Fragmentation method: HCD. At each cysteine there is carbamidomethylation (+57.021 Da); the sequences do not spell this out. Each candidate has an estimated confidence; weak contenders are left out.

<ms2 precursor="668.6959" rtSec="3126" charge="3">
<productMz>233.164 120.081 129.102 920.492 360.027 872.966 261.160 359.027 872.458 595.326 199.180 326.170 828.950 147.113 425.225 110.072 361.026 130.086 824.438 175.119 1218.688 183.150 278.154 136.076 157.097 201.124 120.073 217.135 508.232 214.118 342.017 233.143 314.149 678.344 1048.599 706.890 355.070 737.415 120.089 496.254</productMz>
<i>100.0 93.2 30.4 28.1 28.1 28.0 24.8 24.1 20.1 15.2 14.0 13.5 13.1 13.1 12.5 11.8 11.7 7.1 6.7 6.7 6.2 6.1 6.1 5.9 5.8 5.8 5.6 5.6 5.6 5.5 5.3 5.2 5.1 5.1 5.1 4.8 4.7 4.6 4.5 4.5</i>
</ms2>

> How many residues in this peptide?
Peptide length = 18 residues.

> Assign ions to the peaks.
a2 (233.164); imm F (120.081); y1-18 (129.102); y8 (920.492); y16^2+ 13C (872.966); b2 (261.160); y16^2+ (872.458); y5 (595.326); internal PLD (326.170); y15^2+ (828.950); y1 (147.113); y3 (425.225); imm H (110.072); y1-17 (130.086); y11 (1218.688); y2 (278.154); internal IS (201.124); y9 (1048.599); y13^2+ (706.890); y4 (496.254)

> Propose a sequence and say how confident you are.
FISPFGHGLKPLDVAFMK
How sure: 99%

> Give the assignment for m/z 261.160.
Identity of m/z 261.160: b2 - the first 2 residues (FI), charge 1+.

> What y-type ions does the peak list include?
y1, y2, y3, y4, y5, y8, y9, y11, y13, y15 and y16.

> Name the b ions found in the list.
b2.